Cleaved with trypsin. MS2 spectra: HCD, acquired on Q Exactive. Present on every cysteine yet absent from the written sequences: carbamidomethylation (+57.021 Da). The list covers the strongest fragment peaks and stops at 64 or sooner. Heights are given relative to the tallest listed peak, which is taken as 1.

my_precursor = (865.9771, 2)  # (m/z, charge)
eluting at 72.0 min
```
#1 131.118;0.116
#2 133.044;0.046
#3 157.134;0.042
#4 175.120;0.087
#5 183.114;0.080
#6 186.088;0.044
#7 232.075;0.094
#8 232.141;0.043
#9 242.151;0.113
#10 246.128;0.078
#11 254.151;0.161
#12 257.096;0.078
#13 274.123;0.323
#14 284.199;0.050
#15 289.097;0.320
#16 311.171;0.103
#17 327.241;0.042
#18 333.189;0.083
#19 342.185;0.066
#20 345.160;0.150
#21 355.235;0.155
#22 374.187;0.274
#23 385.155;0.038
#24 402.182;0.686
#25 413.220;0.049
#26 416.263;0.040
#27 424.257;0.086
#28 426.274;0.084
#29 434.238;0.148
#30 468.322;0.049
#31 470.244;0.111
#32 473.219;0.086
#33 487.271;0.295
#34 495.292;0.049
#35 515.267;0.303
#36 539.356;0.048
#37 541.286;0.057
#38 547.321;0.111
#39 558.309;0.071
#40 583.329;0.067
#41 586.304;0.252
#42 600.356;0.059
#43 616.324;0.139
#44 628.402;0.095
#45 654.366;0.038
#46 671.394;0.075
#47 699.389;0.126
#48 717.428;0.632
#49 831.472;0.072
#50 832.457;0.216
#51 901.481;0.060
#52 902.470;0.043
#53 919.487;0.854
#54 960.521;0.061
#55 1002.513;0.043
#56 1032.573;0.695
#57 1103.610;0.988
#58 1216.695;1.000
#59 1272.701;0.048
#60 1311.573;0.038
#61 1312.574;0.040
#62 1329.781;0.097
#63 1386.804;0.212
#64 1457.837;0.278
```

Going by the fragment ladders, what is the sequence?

The precursor ion (m/z 865.9771, charge 2+) has a neutral mass of 1729.940 Da.

y ladder as read from the C-terminus, with water plus a proton (19.018) as the base:
y1 175.120: +156.102 = R
y2 232.141: +57.021 = G
y3 333.189: +101.048 = T
y4 434.238: +101.049 = T
y5 547.321: +113.083 = L/I
y7 717.428: +170.107 = a gap that could be A + V, or G + L/I
y8 832.457: +115.029 = D
y9 919.487: +87.030 = S
y10 1032.573: +113.086 = L/I
y11 1103.610: +71.037 = A
y12 1216.695: +113.085 = L/I
y13 1329.781: +113.086 = L/I
y14 1386.804: +57.023 = G
y15 1457.837: +71.033 = A
MH+ - last y ion: 273.11 = a gap that could be C(+57.02) + L/I, or S + W

b series, N-terminal residue first, counted from a proton (1.007):
b2 274.123: +273.116 = a gap that could be C(+57.02) + L/I, or S + W
b3 345.160: +71.037 = A
b4 402.182: +57.022 = G
b5 515.267: +113.085 = L/I
b7 699.389: +184.122 = a gap that could be A + L/I

Result: <273.116>AGLLALSD<170.107>LTTGR, incomplete where a mass is shown. Any L could be I.

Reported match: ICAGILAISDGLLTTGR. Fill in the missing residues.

273.116 Da is IC(+57.02), whose residues add up to 273.115.
170.107 Da is GL, whose residues add up to 170.106.
Its calculated mass is 1729.940 Da, and the precursor gives 1729.940.

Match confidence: confident
Fragment assignments:
* 133.044 = imm(C(cam))
* 175.120 = y1
* 232.075 = internal-CA
* 232.141 = y2
* 242.151 = internal-AGI
* 246.128 = a2
* 274.123 = b2
* 284.199 = internal-GIL
* 289.097 = internal-CAG
* 333.189 = y3
* 345.160 = b3
* 355.235 = internal-AGIL
* 374.187 = a4
* 402.182 = b4
* 434.238 = y4
* 487.271 = a5
* 515.267 = b5
* 547.321 = y5
* 671.394 = a7
* 699.389 = b7
* 717.428 = y7
* 832.457 = y8
* 901.481 = y9-H2O
* 919.487 = y9
* 1032.573 = y10
* 1103.610 = y11
* 1216.695 = y12
* 1329.781 = y13
* 1386.804 = y14
* 1457.837 = y15